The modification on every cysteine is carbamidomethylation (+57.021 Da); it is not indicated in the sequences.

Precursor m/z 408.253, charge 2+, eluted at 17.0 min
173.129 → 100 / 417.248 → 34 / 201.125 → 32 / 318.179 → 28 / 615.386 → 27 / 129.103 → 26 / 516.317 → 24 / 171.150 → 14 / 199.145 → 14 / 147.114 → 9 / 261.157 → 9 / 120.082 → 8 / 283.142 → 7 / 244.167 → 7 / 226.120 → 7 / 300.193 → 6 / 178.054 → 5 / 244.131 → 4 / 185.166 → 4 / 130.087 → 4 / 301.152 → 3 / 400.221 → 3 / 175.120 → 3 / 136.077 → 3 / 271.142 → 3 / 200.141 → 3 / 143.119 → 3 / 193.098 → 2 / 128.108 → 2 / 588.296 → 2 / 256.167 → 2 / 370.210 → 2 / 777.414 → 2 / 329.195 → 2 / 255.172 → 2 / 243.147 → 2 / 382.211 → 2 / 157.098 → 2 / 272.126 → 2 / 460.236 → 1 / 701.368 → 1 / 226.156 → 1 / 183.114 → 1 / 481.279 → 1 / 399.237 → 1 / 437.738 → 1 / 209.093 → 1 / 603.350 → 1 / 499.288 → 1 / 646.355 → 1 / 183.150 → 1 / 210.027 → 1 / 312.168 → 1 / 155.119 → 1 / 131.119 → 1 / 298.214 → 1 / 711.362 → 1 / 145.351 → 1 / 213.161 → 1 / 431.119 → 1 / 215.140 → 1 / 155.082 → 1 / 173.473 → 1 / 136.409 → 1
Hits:
- SLVVVGNK [0.99]
Elemental formula: C36H66N10O11
Matched intensity: 81%
Bond coverage: 6 of 7
Protein match: Small ribosomal subunit protein uS5 (rpsE, Q1Q159)
Residues: 34-41
Peptide ends: one end was not made by the enzyme
Peaks accounted for:
y1-18: 129.103
y1-17: 130.087
y1: 147.114
int. VG: 157.098
int. VV-28: 171.150
a2: 173.129
b2-18: 183.114
int. LV-28: 185.166
int. VV: 199.145
b2: 201.125
int. LV: 213.161
y2-18: 243.147
y2-17: 244.131
int. VVG: 256.167
y2: 261.157
int. VGN: 271.142
int. VVV: 298.214
b3: 300.193
y3-17: 301.152
y3: 318.179
int. VVGN: 370.210
y4-18: 399.237
y4-17: 400.221
y4: 417.248
y5-17: 499.288
y5: 516.317
y6: 615.386

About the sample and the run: This one is from Candidatus Kuenenia stuttgartensis. Experimental condition: run type: fraction series; strain: CSTR1; material: cell extract; extract: size exclusion fraction F3 (0.5 mL); fraction: F3. Enzyme: trypsin. Mass spectrometer Orbitrap Fusion, fragmentation HCD.